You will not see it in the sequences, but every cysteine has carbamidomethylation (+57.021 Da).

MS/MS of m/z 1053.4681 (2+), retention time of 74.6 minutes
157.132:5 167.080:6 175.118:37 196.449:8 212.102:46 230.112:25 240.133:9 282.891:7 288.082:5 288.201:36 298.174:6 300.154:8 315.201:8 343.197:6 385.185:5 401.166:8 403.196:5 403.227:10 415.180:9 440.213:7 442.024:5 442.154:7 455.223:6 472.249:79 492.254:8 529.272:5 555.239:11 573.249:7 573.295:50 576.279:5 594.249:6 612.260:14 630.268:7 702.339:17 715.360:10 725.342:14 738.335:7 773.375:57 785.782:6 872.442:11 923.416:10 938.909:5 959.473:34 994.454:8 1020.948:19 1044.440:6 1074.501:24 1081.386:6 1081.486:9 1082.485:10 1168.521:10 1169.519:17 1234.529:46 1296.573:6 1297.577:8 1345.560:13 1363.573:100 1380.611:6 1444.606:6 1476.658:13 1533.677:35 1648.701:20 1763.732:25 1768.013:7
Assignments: 175.118 -> y1 +R; 472.249 -> y4 +PAE; 573.295 -> y5 +T; 702.339 -> y6 +E; 773.375 -> y7 +A; 872.442 -> y8 +V; 959.473 -> y9 +S; 1074.501 -> y10 +D; 1234.529 -> y11 +C; 1363.573 -> y12 +E; 1476.658 -> y13 +I; 1533.677 -> y14 +G; 1648.701 -> y15 +D; 1763.732 -> y16 +D; 938.909 -> y17++ +L; 230.112 -> b3 +GTA; 343.197 -> b4 +L; 573.249 -> b6 +DD; 630.268 -> b7 +G; 455.223 -> y4-NH3; 1345.560 -> y12-H2O; 212.102 -> b3-H2O; 440.213 -> b5-H2O; 555.239 -> b6-H2O; 612.260 -> b7-H2O; 725.342 -> b8-H2O; 315.201 -> a4; 288.082 -> internal-DDG; 300.154 -> internal-ALD; 401.166 -> internal-LDDG; 415.180 -> internal-ALDD
Proposed peptide: GTALDDGIECDSVAETPAER (very strong, 99%)
Calculated monoisotopic mass: 2104.9219 Da | Mass error: -0.1 ppm | Bonds covered: 15 of 19 | From protein: Caspase-3 (CASP3, A0A671VEE6) | Position in protein: 180-199

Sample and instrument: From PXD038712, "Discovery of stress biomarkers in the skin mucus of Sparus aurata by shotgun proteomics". Organism(s): Sparus aurata. Experimental condition: material: skin mucus; treatment: hypoxia. The protease here was trypsin. Instrument of acquisition: Q Exactive.